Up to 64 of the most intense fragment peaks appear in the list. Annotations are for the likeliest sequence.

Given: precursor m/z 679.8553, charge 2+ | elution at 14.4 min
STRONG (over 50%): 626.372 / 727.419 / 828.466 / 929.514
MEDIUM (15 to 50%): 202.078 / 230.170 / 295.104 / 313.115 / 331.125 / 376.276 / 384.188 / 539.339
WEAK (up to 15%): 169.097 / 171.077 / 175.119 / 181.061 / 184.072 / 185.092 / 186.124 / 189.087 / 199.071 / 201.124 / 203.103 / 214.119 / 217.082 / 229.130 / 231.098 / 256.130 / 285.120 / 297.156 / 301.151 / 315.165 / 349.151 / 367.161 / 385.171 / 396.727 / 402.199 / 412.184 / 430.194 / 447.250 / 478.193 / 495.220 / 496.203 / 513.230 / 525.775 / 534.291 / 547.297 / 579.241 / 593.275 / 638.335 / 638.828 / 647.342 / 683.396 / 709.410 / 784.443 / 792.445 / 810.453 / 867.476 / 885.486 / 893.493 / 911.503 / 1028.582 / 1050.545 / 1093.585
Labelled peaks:
* 185.092 = internal TT-H2O
* 186.124 = internal NV-CO
* 189.087 = a2
* 199.071 = b2-H2O
* 201.124 = internal VT
* 203.103 = internal TT
* 214.119 = internal NV
* 217.082 = b2
* 230.170 = cleaved tag
* 297.156 = internal NVT-H2O
* 301.151 = internal SNV
* 313.115 = b3-H2O
* 315.165 = internal NVT
* 331.125 = b3
* 376.276 = y1
* 402.199 = a4
* 412.184 = b4-H2O
* 430.194 = b4
* 513.230 = b5-H2O
* 539.339 = y2
* 626.372 = y3
* 709.410 = y4-H2O
* 727.419 = y4
* 810.453 = y5-H2O
* 828.466 = y5
* 911.503 = y6-H2O
* 929.514 = y6
* 1028.582 = y7
First choice: ESNVTTTSYK(+229.16) (very high, 99%)
Modifications: a TMT 6/10/11-plex tag on K10 | Elemental formula: C55[13C]4H96N13[15N]O22 | Precursor error: +2.4 ppm | Share of listed intensity explained: 74% | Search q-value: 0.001 | Measured neutral mass: 1357.696 Da

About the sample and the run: Organism(s): Chryseobacterium sp. P567. The sample: strain: WX1; material: cells; time: 24 h; medium: doxycycline degradation medium. Proteins were digested with trypsin. These are HCD spectra acquired on Orbitrap Exploris 480.